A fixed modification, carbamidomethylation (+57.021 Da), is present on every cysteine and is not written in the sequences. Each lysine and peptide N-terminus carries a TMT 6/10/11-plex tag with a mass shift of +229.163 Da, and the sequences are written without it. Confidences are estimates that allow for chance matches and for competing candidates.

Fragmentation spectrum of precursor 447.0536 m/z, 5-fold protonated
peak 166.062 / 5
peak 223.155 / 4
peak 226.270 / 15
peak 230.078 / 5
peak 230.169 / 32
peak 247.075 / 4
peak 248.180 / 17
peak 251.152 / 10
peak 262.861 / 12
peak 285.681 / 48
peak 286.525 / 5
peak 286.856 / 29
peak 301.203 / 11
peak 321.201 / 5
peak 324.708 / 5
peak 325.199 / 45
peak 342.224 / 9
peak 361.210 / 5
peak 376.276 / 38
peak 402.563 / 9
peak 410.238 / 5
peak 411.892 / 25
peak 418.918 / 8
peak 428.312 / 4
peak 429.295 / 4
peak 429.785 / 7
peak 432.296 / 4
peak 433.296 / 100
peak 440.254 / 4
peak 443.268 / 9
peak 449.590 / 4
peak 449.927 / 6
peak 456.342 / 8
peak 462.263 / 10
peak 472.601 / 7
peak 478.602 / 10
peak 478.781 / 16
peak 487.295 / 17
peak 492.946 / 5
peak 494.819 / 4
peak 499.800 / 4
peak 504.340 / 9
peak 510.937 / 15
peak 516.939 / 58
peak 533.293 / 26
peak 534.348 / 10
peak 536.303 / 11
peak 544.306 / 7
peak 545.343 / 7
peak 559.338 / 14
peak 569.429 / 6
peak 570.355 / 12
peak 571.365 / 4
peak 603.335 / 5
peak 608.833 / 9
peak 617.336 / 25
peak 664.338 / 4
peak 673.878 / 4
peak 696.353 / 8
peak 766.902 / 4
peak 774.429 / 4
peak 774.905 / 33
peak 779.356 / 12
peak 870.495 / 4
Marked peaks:
376.276,y1 +K
433.296,y2 +G
570.355,y3 +H
285.681,y3++
342.224,y4++ +L
499.800,y7++ +LSD
429.785,b3++ +RKD
286.856,b3+++
487.295,b4++ +D
325.199,b4+++
617.336,b6++ +ME
411.892,b6+++
673.878,b7++ +L
449.590,b7+++
478.602,b8+++ +S
774.905,b9++ +D
516.939,b9+++
478.781,b4-NH3++
544.306,b5-NH3++
223.155,int(LH-CO)
247.075,int(DM)
251.152,int(LH)
230.169,cleaved tag
449.927,b7+++ 13C
Best hit: RKDDMELSDLHGK [0.99]
Molecular formula: C87[13C]12H166N23[15N]3O29S
Calculated monoisotopic mass: 2230.2348 Da
Mass error: -1.4 ppm
Matched intensity: 63%
Bonds covered: 9 of 12
From protein: Pyruvate dehydrogenase phosphatase regulatory subunit, mitochondrial (PDPR, Q8NCN5)
Organism: Homo sapiens
Neutral mass: 2230.232 Da

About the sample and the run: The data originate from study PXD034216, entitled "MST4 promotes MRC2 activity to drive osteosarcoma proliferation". Taxon: Homo sapiens. Recorded for this sample: strain: SaOS-2; material: osteosarcoma cells; tmt mix: MST4 overexpression and empty vector control, three replicates each. The protease here was trypsin. Fragment spectra were generated by HCD and measured on Orbitrap Fusion.